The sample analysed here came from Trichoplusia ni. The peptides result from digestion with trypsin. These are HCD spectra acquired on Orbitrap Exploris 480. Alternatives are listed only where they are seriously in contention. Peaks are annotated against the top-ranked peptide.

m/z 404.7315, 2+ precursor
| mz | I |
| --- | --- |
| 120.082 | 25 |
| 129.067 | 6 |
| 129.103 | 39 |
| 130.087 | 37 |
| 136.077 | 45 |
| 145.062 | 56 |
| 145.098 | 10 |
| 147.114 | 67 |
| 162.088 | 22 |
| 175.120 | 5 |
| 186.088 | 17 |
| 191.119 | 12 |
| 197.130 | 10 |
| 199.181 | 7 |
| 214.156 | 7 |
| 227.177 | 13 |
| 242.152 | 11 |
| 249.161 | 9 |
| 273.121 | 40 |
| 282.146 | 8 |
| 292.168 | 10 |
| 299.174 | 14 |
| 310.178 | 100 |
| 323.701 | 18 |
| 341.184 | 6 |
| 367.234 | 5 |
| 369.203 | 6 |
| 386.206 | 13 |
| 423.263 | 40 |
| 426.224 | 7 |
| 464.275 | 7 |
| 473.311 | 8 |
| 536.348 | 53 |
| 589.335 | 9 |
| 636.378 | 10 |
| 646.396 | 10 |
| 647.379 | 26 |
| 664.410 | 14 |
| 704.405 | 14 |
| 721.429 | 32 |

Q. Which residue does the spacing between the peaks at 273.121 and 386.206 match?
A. Observed difference: 113.085. Matching residue: leucine or isoleucine (L/I). Residue mass: 113.084.

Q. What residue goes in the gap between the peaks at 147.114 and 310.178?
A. Here the gap is 163.064, a match for tyrosine (Y) with its residue mass of 163.063.

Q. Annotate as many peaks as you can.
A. 310.178 y2; 147.114 y1; 145.062 b2; 536.348 y4; 136.077 Y immonium; 273.121 b3; 423.263 y3; 129.103 y1-18; 130.087 y1-17; 721.429 y6; 647.379 y5-17; 186.088 internal GQ; 664.410 y5; 299.174 internal GQI; 704.405 y6-17; 227.177 internal IL; 386.206 b4; 242.152 internal QI; 292.168 y2-18; 214.156 internal QI-28; 199.181 internal IL-28

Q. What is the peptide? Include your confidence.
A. SGQILYK
How sure: 0.99
Competing matches: n/a

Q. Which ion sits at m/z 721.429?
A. The peak at m/z 721.429 is assigned to y6, which represents the last 6 residues (GQILYK), charge 1+.

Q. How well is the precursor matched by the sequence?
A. m/z (calc) = 404.7318; error = -0.7 ppm.

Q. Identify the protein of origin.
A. Protein 4.1 homolog isoform X1 (LOC113494423, A0A7E5VJS5), residues 1947 to 1953.